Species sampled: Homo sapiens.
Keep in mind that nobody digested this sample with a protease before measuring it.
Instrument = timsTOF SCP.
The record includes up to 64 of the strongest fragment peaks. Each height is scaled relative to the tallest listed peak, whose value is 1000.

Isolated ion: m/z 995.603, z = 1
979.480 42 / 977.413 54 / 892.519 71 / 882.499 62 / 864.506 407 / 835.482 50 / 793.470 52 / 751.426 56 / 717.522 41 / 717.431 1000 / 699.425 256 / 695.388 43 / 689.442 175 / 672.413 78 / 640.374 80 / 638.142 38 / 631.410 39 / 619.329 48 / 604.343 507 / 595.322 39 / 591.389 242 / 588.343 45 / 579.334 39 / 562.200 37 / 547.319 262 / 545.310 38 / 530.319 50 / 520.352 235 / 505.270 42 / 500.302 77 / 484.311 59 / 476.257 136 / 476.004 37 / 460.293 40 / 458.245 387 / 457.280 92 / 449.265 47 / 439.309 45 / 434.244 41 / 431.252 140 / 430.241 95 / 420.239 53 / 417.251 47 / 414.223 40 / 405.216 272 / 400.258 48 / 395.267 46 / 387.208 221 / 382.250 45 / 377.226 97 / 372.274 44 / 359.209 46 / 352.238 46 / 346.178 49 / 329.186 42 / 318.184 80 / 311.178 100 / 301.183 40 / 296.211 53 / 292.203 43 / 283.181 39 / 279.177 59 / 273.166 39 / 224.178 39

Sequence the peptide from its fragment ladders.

Precursor m/z 995.603 at 1+ works out to 994.596 Da neutral mass.

Start at 19.018 (water plus a proton) and follow the y series from the C-terminus:
y2 279.177: +260.159 = perhaps F + L/I (order unknown)
y4 520.352: +241.175 = perhaps K + L/I (order unknown)
y5 591.389: +71.037 = A
From the end of the y ladder to the whole peptide (MH+): 404.21 = a stretch that the mass alone does not identify

Stepping through the b ions from the N-terminus, beginning from a proton (1.007):
b ion 318.184: +317.177 = a stretch that the mass alone does not identify
b ion 405.216: +87.032 = S
b ion 476.257: +71.041 = A
b ion 604.343: +128.086 = K
b ion 717.431: +113.088 = L/I
b ion 864.506: +147.075 = F
The last b ion falls 113.09 short of MH+ minus water, which corresponds to L/I

These steps get as far as [317.177 Da]SAKLFL, leaving the gaps open. L stands for leucine or isoleucine, which have the same mass.

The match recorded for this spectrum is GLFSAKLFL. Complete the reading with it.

317.177: GLF, 317.174 by calculation
Total: 994.585 Da calculated, 994.596 Da from the precursor.

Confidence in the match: almost certain, 99%
Annotation: b7 at 717.431, b6 at 604.343, b8 at 864.506, b5-H2O at 458.245, b4 at 405.216, b7-H2O at 699.425, y5 at 591.389, y4 at 520.352, b4-H2O at 387.208, a7 at 689.442, b5 at 476.257, a4 at 377.226, b3 at 318.184, y2 at 279.177, internal-SAKL at 400.258, internal-FSAK at 434.244, internal-AKLF at 460.293